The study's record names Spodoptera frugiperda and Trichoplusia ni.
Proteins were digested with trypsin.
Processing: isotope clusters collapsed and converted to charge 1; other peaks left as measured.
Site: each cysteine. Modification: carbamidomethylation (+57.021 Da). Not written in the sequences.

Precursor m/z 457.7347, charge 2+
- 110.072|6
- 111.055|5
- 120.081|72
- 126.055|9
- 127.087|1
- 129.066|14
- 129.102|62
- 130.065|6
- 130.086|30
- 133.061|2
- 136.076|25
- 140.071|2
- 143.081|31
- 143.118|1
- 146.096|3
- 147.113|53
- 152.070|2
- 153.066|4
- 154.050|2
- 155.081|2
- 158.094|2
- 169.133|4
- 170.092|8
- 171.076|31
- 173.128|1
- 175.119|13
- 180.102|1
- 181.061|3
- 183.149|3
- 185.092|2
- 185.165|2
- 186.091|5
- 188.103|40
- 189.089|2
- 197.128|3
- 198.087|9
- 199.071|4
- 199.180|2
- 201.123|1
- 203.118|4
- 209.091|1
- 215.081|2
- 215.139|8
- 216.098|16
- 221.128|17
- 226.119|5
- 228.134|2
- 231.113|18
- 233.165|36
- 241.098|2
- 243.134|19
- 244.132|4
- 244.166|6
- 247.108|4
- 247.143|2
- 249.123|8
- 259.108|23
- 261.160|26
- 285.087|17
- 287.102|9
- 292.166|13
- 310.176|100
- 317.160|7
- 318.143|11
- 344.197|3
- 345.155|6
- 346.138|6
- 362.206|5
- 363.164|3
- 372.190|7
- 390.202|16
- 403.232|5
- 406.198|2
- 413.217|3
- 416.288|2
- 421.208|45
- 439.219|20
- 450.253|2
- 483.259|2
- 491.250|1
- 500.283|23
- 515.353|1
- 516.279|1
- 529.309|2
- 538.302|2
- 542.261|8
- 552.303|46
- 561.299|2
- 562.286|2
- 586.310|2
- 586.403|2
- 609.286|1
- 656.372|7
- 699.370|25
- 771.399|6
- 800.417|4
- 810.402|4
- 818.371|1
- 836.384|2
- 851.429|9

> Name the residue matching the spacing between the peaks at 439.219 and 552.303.
Difference 113.084, in line with leucine or isoleucine (L/I) (residue mass 113.084).

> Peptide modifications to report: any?
Negative.

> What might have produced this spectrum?
#1 NTFLEYK (99%)

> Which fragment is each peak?
147.113 [y1], 310.176 [y2], 439.219 [y3], 552.303 [y4], 699.370 [y5], 800.417 [y6], 216.098 [b2], 363.164 [b3], 129.102 [y1-H2O], 130.086 [y1-NH3], 292.166 [y2-H2O], 421.208 [y3-H2O], 198.087 [b2-H2O], 199.071 [b2-NH3], 345.155 [b3-H2O], 346.138 [b3-NH3], 188.103 [a2], 215.139 [int(LE-CO)], 221.128 [int(TF-CO)], 231.113 [int(TF-H2O)], 233.165 [int(FL-CO)], 243.134 [int(LE)], 249.123 [int(TF)], 261.160 [int(FL)], 344.197 [int(TFL-H2O)], 362.206 [int(TFL)], 372.190 [int(FLE-H2O)], 390.202 [int(FLE)], 406.198 [int(LEY)], 491.250 [int(TFLE)], 120.081 [imm F], 136.076 [imm Y]